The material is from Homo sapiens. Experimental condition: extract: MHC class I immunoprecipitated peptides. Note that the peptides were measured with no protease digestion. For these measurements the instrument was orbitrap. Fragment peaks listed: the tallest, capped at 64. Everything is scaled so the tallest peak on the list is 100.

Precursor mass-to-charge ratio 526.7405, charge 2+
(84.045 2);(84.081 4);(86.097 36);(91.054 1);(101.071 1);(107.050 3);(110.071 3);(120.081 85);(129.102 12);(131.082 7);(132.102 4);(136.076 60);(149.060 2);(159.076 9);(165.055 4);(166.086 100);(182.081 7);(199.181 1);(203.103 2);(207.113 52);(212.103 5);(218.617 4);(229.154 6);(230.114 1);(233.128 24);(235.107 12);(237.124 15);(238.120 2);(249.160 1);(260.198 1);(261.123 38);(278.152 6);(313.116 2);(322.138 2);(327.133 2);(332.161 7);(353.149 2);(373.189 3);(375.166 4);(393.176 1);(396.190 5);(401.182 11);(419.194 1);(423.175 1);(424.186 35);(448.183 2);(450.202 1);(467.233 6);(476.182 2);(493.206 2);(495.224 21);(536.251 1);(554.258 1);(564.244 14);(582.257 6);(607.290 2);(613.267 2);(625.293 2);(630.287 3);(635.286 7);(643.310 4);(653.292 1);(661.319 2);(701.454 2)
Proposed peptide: AYPYYASAF - fairly high, 90%
Modifications: none
Calculated monoisotopic mass: 1051.4651 Da
Precursor error: +1.3 ppm
Share of listed intensity explained: 73%
Bond coverage: 5 of 8
Protein match: Dolichyl-diphosphooligosaccharide--protein glycosyltransferase 48 kDa subunit (DDOST, P39656)
Species: Homo sapiens
Precursor neutral mass: 1051.466 Da
Order not shown by the fragments: A1-Y2, Y5-S7
Annotation: y1 (166.086) | immonium F (120.081) | immonium Y (136.076) | a2 (207.113) | internal YP (261.123) | internal YPY (424.186) | internal YP-CO (233.128) | b4 (495.224) | y2 (237.124) | b2 (235.107) | internal AS (159.076) | b3 (332.161) | internal AS-CO (131.082) | a4 (467.233) | internal PYYAS (582.257) | internal ASA-H2O (212.103) | internal YAS (322.138) | internal YY (327.133) | internal PYYASA (653.292) | internal ASA (230.114) | internal YASA (393.176)